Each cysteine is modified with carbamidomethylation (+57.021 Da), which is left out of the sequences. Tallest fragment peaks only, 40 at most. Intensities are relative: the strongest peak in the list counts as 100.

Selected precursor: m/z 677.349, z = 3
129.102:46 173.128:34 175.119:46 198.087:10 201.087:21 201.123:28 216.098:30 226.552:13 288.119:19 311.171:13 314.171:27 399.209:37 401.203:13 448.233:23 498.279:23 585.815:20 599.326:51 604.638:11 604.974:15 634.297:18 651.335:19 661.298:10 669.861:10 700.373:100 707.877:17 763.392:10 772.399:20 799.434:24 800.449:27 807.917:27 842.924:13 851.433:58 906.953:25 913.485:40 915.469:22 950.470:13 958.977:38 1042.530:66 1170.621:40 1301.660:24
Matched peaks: 175.119 y1, 399.209 y3, 498.279 y4, 599.326 y5, 700.373 y6, 799.434 y7, 913.485 y8, 1042.530 y9, 1170.621 y10, 585.815 y10++, 1301.660 y11, 651.335 y11++, 707.877 y12++, 772.399 y13++, 807.917 y14++, 851.433 y15++, 915.469 y16++, 958.977 y17++, 201.123 b2, 763.392 y13-H2O++, 842.924 y15-NH3++, 906.953 y16-NH3++, 950.470 y17-NH3++, 311.171 b3-H2O, 173.128 a2, 198.087 int(SQ-H2O), 201.087 int(AE), 216.098 int(SQ), 288.119 int(SAE), 314.171 int(AEL), 401.203 int(SAEL)
Sequence: LSQSAELMKENVTTVSHR (near certain)
Elemental formula: C84H144N26O30S; Theoretical neutral mass: 2029.0262 Da; Share of listed intensity explained: 84%; Cleavages seen: 16 of 17; Protein's organism: Fervidobacterium pennivorans; Observed mass: 2029.025 Da; Residues the ladder does not order: S16-H17

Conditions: The sample originates from Fervidobacterium pennivorans DSM 9078. Conditions of this sample: strain: DSM 9078; genome: CP003260. Protein digestion was performed with trypsin. MS instrument: Orbitrap Exploris 480.